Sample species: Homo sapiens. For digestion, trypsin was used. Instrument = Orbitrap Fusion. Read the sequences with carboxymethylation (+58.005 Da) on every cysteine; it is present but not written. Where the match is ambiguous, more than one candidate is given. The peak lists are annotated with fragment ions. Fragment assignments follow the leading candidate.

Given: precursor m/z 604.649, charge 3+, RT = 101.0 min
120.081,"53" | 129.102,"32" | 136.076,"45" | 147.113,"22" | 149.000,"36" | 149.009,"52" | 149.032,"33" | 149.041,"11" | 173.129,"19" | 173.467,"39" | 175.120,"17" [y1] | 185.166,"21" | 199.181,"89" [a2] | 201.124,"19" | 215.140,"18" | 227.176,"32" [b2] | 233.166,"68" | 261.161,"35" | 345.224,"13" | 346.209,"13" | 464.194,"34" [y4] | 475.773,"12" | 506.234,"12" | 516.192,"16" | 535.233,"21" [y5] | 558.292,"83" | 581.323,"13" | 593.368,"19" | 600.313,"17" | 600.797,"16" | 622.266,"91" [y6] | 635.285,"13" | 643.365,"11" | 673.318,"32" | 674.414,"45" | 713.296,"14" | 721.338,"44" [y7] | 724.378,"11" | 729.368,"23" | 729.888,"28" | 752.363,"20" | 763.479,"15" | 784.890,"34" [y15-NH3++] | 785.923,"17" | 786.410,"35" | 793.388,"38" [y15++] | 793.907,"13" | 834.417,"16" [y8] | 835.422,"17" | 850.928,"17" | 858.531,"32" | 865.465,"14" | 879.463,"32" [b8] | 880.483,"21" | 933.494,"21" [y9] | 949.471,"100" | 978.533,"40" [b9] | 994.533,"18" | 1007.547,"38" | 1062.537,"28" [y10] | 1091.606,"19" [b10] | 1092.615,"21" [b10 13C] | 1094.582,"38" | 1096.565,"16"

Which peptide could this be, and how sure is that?
LIEGLSHEVIVSAACGR
ID confidence: high, 99%
Other possibilities: n/a

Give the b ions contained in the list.
b2, b8, b9 and b10.